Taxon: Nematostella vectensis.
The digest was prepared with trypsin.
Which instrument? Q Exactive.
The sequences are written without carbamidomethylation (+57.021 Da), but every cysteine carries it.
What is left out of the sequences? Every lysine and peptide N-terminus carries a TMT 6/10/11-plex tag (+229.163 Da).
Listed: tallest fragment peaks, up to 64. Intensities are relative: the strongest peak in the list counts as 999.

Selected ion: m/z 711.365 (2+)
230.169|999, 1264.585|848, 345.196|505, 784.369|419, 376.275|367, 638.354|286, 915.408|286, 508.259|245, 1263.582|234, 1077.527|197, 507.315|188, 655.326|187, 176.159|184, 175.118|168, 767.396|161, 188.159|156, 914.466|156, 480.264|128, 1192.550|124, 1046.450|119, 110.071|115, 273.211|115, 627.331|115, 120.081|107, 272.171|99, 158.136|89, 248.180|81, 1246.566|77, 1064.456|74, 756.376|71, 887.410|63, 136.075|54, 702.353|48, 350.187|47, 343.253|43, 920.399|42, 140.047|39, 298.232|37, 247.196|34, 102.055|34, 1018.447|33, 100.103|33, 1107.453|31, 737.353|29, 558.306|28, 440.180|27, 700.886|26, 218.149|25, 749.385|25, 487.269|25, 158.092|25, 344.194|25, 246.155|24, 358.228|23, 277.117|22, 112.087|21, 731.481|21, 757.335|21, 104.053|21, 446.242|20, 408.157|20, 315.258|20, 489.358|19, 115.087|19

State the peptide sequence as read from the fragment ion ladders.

The precursor sits at m/z 711.365 with charge 2+, so the neutral mass is 1420.715 Da.

y series from the C-terminal end, starting value H2O + H+ (19.018):
y1 376.275: +357.257 = K(+229.16)
y2 507.315: +131.040 = M
y3 638.354: +131.039 = M
y4 767.396: +129.042 = E
y5 914.466: +147.070 = F
y6 1077.527: +163.061 = Y
Delta mass, final y ion to intact peptide (MH+): 344.20 = D with the terminal +229.16

b series, reading in from the N-terminus, initial value a proton (1.007):
b1 345.196: +344.189 = D with the terminal +229.16
b2 508.259: +163.063 = Y
b3 655.326: +147.067 = F
b4 784.369: +129.043 = E
b5 915.408: +131.039 = M
b6 1046.450: +131.042 = M
End of the b ladder to MH+ - H2O: 357.26 = K(+229.16)

The peptide DYFEMMK is the match, with a theoretical mass of 1420.714 Da.

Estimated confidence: 99%
Assigned peaks: 102.055 is immonium E, 104.053 is immonium M, 120.081 is immonium F, 136.075 is immonium Y, 230.169 is cleaved tag, 277.117 is FE internal, 345.196 is b1, 376.275 is y1, 408.157 is FEM internal, 440.180 is YFE internal, 480.264 is a2, 507.315 is y2, 508.259 is b2, 627.331 is a3, 638.354 is y3, 655.326 is b3, 702.353 is precursor-H2O²⁺, 749.385 is y4-H2O, 756.376 is a4, 767.396 is y4, 784.369 is b4, 887.410 is a5, 914.466 is y5, 915.408 is b5, 1046.450 is b6, 1077.527 is y6